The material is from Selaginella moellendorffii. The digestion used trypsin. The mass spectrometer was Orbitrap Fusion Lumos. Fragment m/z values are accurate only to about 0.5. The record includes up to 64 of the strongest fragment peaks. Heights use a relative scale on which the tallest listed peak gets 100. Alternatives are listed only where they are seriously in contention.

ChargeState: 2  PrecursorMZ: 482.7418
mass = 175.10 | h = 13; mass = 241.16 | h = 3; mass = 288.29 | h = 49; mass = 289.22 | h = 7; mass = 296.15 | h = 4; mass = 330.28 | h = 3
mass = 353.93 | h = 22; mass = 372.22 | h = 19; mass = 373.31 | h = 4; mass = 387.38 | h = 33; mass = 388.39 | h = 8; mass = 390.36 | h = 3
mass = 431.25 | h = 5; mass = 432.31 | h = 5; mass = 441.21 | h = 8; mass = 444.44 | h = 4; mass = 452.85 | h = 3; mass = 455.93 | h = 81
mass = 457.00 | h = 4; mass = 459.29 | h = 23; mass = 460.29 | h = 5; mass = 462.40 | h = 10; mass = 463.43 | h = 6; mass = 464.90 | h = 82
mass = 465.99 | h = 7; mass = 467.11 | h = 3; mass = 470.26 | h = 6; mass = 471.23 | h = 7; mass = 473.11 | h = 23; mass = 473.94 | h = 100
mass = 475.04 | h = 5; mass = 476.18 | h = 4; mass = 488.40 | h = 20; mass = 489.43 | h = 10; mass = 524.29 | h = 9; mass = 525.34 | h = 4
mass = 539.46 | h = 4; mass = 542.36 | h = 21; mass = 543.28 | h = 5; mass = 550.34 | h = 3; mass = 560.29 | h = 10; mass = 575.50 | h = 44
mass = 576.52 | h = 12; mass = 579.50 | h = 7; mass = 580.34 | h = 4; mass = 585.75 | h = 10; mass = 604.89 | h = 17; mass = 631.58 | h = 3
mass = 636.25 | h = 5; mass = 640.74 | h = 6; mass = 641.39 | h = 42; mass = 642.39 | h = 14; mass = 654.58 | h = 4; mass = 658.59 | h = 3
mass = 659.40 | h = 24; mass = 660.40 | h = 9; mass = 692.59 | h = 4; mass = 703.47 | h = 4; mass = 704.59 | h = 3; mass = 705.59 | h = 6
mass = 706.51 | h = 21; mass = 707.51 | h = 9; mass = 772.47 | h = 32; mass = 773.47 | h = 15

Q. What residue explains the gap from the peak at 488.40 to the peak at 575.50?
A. The difference is 87.10, which corresponds to serine (S), residue mass 87.03.

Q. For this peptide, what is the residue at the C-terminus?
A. That is arginine (R).

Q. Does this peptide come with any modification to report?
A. No, none.

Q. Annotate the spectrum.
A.
parent-H2O 2+: 473.94
y2: 288.29
y5: 575.50
y3: 387.38
b7-H2O: 772.47
b6-H2O: 659.40
b4-H2O: 459.29
y6 2+: 353.93
y6: 706.51
y4: 488.40
b3-H2O: 372.22
b7-H2O 13C: 773.47
y1: 175.10
y5 13C: 576.52
b5-H2O: 560.29
b6-H2O 13C: 660.40
y6 13C: 707.51
y3 13C: 388.39
b4-H2O 13C: 460.29
b3-H2O 13C: 373.31
b3: 390.36
b2-H2O: 241.16
a5: 550.34

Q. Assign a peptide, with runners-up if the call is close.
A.
- EEMSTVLR (confidence 0.99)

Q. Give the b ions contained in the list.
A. b3.

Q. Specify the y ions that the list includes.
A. y1, y2, y3, y4, y5 and y6.

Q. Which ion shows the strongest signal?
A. m/z 473.94 is assigned as parent-H2O 2+, that is, the whole peptide after loss of water.

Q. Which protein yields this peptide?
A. 60S ribosomal protein L36 (SELMODRAFT_125537, D8SUZ8), residues 91 to 98; the same sequence is also encoded elsewhere (other genes: 2).